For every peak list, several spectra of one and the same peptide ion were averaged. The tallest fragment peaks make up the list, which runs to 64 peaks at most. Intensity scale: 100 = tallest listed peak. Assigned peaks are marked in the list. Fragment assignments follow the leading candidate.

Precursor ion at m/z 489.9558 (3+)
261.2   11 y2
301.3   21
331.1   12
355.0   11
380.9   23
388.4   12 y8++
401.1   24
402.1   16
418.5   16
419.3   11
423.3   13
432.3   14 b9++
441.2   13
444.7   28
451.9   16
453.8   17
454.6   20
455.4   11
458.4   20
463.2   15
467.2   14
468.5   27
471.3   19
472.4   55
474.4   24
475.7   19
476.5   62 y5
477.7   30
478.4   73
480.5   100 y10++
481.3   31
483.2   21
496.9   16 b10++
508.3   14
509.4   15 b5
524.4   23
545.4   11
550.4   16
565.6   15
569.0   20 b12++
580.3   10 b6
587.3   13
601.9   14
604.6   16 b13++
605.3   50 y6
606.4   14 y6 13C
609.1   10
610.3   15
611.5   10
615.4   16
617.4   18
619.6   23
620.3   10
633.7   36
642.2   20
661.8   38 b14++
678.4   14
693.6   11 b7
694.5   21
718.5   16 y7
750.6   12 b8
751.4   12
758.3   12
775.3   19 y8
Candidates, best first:
#1 GKPLIALGLEGSANK | 99%
Elemental formula: C65H114N18O20
Monoisotopic mass: 1466.8457 Da
From protein: tRNA N6-adenosine threonylcarbamoyltransferase (pgp2, O94637)
Location: 2-16
Order not fixed by the main ion series: G1-I5, G11-S12

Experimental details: Sample source (organism): Schizosaccharomyces pombe. Method used for fragmentation: CID. Fragment masses are of low resolution, good to about 0.5 m/z.